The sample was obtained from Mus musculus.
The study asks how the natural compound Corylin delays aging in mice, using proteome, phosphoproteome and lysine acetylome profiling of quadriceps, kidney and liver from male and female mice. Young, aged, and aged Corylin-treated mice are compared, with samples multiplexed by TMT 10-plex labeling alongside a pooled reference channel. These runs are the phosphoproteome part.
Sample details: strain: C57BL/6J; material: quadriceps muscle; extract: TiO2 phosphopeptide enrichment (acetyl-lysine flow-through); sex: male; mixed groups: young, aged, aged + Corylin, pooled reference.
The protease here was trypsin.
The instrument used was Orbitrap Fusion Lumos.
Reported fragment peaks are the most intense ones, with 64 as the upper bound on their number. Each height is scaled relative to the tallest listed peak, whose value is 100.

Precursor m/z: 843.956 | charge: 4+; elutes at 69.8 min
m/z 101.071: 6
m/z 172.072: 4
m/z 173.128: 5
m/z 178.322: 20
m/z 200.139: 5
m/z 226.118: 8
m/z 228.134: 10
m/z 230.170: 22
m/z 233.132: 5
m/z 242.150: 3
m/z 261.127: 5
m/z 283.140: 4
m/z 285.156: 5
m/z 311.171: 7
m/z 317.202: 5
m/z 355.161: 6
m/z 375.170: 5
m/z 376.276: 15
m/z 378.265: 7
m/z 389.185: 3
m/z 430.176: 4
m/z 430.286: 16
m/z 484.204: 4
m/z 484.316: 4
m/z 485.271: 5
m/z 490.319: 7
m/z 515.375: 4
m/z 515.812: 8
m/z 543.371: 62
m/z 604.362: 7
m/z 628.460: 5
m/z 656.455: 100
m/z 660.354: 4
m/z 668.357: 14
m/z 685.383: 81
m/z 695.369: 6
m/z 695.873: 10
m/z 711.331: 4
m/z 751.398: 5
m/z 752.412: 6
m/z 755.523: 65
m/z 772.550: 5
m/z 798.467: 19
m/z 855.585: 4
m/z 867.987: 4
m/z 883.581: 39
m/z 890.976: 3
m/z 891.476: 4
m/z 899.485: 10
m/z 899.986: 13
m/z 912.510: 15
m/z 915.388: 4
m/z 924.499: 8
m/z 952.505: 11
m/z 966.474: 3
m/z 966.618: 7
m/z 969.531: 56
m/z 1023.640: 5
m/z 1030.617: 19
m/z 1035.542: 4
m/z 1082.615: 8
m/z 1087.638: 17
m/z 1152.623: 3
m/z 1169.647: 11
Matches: {"(tmt)-SLLIVQMGPQEENLMIQSIGNIMNNK(tmt)": "probable, 90%"}
Theoretical neutral mass: 3371.8021 Da; Intensity explained: 45%; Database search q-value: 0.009; Organism: Mus musculus; Observed mass: 3371.795 Da
Peak identities:
y1	376.28
y2	490.32
y3	604.36
b1	317.20
b2	430.29
b3	543.37
b4	656.46
b5	755.52
b6	883.58
a3	515.38
a4	628.46
a6	855.59
internal GPQ	283.14
internal IGN	285.16
internal PQE	355.16
internal PQEE	484.20
internal PQEENL	711.33
immonium Q	101.07
intact tag	230.17